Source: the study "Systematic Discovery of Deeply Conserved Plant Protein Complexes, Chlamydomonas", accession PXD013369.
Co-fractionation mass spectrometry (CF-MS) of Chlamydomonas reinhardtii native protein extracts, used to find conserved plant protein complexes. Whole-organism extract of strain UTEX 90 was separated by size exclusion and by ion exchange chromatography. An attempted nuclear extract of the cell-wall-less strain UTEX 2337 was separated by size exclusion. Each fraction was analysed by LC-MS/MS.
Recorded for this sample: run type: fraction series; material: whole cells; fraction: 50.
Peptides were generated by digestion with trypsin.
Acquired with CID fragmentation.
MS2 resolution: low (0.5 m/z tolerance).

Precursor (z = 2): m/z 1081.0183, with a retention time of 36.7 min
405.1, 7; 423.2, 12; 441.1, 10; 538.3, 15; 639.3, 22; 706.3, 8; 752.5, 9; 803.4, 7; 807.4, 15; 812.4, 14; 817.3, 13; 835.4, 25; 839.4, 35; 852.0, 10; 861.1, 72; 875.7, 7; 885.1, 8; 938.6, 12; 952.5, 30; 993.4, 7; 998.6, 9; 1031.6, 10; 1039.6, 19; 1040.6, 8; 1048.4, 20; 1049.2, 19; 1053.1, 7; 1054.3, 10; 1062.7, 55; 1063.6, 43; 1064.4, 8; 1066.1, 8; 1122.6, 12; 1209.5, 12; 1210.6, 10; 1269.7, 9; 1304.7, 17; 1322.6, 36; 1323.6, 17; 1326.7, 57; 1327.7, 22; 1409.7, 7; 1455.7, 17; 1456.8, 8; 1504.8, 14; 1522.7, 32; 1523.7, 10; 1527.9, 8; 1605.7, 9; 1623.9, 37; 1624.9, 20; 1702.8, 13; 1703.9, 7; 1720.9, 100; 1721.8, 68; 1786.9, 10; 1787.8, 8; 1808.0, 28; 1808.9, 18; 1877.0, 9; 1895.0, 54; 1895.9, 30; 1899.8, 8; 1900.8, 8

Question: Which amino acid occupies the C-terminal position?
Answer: K = lysine.

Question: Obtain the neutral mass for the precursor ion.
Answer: Take the m/z, subtract 1.00728, multiply what remains by 2, and you get 2160.022 Da.

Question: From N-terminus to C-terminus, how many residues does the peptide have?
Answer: 20 amino acid residues.

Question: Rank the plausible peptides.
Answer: HESSPPAEGTETVSITYIDK
Estimated confidence: 99%
Other candidates: none

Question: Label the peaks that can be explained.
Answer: 423.2 is b4-H2O; 441.1 is b4; 538.3 is b5 or y4; 639.3 is y5; 706.3 is b7; 752.5 is y6; 807.4 is a8; 812.4 is y15 2+ or b16 2+; 817.3 is b8-H2O; 835.4 is b8; 839.4 is y7; 852.0 is y16-H2O 2+; 861.1 is y16 2+; 938.6 is y8; 993.4 is b10; 1039.6 is y9; 1040.6 is y9 isotope; 1122.6 is b11; 1269.7 is y11; 1304.7 is b13-H2O; 1322.6 is b13; 1323.6 is b13 isotope; 1326.7 is y12; 1327.7 is y12 isotope; 1409.7 is b14; 1455.7 is y13; 1456.8 is y13 isotope; 1504.8 is b15-H2O; 1522.7 is b15; 1523.7 is b15 isotope; 1605.7 is b16-H2O; 1623.9 is y15; 1624.9 is y15 isotope; 1702.8 is y16-H2O; 1720.9 is y16; 1721.8 is y16 isotope; 1786.9 is b17; 1787.8 is b17 isotope; 1808.0 is y17; 1808.9 is y17 isotope; 1877.0 is y18-H2O; 1895.0 is y18; 1895.9 is y18 isotope; 1899.8 is b18; 1900.8 is b18 isotope

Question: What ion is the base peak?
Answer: Assignment for m/z 1720.9: y16, i.e. the last 16 residues (PPAEGTETVSITYIDK), charge 1+.

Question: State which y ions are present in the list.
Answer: y5, y6, y7, y8, y9, y11, y12, y13, y15, y16, y17 and y18.